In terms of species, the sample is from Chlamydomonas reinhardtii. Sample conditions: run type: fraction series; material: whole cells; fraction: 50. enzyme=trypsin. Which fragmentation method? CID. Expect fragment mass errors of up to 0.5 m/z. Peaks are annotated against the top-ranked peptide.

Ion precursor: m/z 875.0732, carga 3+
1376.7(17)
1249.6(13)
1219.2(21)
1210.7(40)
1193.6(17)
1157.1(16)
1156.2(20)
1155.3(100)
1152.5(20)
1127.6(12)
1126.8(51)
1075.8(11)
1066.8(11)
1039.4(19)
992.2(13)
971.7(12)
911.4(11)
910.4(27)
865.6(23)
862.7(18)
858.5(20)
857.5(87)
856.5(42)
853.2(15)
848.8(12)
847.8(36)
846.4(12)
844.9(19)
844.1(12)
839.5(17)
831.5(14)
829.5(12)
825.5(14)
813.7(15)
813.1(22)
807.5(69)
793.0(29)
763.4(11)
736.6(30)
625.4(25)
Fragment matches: y6+ at 853.2, y7+ at 910.4, y8+ at 1039.4, y9+ at 1152.5, y14++ at 831.5, y17++ at 992.2, y20++ at 1126.8, y21++ at 1155.3, y22++ at 1219.2, y23+++ at 846.4, b9+ at 825.5, b15++ at 736.6, b16++ at 793.0, b17++ at 857.5, b9-H2O+ at 807.5, y7+ 13C at 911.4
Call: SVQGPATAIHHSDAVLEGMNDWC[Carbamidomethyl]K
Probability: 90%
Molecular formula: C111H171N33O37S2; Theoretical neutral mass: 2622.1955 Da; Error: +0.9 ppm; Matched intensity: 54%; Bond coverage: 11 of 23; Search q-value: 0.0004; Protein's organism: Chlamydomonas reinhardtii; Measured neutral mass: 2622.198 Da; Stretches of unproven order: P5-T7, A8-I9, H11-V15, M19-K24